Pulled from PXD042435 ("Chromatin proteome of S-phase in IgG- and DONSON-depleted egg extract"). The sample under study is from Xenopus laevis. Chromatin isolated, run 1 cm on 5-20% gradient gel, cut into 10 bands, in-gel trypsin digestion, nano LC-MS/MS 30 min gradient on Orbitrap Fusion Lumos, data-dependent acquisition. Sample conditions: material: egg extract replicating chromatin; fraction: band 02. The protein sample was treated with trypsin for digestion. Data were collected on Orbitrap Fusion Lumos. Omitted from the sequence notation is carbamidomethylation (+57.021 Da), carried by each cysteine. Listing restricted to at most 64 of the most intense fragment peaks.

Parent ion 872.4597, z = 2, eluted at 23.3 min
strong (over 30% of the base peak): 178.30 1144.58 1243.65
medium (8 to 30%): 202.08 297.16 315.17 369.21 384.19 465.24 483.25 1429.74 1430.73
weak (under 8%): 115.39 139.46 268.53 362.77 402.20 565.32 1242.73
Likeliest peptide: NSISVVPEEELTLGTR
Estimated probability: 90%
Chemical formula: C74H126N20O28
Calculated mass: 1742.9050 Da
Mass error: -0.1 ppm
Cleavages seen: 5 of 15
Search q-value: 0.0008
Precursor neutral mass: 1742.905 Da
Labelled peaks: {"202.08": "b(2)", "297.16": "b(3)-H2O", "315.17": "b(3)", "384.19": "b(4)-H2O", "402.20": "b(4)", "483.25": "b(5)-H2O", "1144.58": "y(10)", "1243.65": "y(11)", "1429.74": "y(13)", "1430.73": "y(13) 13C"}